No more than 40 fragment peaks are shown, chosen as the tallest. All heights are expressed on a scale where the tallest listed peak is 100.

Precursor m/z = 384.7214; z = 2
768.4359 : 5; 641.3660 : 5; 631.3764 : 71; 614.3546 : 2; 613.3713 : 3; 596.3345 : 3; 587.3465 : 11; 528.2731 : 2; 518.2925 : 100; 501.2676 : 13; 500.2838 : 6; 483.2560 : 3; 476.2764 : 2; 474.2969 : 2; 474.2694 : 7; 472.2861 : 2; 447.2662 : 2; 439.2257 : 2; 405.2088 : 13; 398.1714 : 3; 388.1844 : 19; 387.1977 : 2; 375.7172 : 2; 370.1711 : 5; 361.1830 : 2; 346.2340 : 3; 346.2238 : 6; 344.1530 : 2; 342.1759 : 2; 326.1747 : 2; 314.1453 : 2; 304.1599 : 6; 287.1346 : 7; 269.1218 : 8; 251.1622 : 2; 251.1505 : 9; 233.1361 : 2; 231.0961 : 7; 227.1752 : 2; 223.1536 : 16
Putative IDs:
* HLIKGSN (95%)
Modified residues: none | Molecular formula: C33H57N11O10 | Calculated monoisotopic mass: 767.4290 Da | Matched intensity: 75% | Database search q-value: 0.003 | Protein's organism: Caulobacter vibrioides
Assignments: 223.1536 = a2, 227.1752 = internal-LI, 233.1361 = b2-H2O, 251.1505 = b2, 346.2238 = b3-H2O, 375.7172 = p-H2O²⁺, 387.1977 = y4-H2O, 388.1844 = y4-NH3, 405.2088 = y4, 500.2838 = y5-H2O, 501.2676 = y5-NH3, 518.2925 = y5, 613.3713 = y6-H2O, 614.3546 = y6-NH3, 631.3764 = y6, 768.4359 = p

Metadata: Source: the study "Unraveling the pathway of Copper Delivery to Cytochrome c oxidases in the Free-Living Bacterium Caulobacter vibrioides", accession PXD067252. The sample was taken from Caulobacter vibrioides NA1000. The protease here was trypsin. The data come from timsTOF Pro.